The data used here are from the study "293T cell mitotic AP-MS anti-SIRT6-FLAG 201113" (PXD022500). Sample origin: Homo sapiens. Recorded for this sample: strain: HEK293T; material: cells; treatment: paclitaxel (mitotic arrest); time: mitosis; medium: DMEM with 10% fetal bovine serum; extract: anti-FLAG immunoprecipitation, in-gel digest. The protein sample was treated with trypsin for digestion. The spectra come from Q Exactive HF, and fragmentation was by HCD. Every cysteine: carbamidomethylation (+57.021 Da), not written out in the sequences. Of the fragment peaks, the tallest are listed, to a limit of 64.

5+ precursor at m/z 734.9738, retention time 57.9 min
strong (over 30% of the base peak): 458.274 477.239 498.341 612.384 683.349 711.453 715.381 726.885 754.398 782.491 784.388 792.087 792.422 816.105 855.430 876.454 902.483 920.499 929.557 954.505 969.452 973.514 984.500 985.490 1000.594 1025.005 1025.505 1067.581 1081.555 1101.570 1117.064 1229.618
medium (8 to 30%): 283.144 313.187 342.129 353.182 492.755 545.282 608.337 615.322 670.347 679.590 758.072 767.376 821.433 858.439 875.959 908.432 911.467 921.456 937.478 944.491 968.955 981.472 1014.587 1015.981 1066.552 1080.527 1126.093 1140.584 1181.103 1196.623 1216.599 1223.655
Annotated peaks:
683.349	y6
784.388	y7
855.430	y8
954.505	y9
1067.581	y10
1196.623	y11
767.376	y14²⁺
1025.005	y19²⁺
937.478	y9-NH3
1015.981	y19-H2O²⁺
1140.584	b10-H2O
1229.618	b22-NH3²⁺
1025.505	y19²⁺ iso1
Possible sequences:
1) IQLKPEQFSSYLTSPDVGFSSYELVATPHNTSK (confidence 90%)
PTMs: none | Chemical formula: C166H252N40O54 | Monoisotopic mass: 3669.8203 Da | Precursor error: +3.4 ppm | Bonds covered: 8 of 32 | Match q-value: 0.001 | Order not fixed by the main ion series: I1-S14, P15-F19, S20-Y22, P28-K33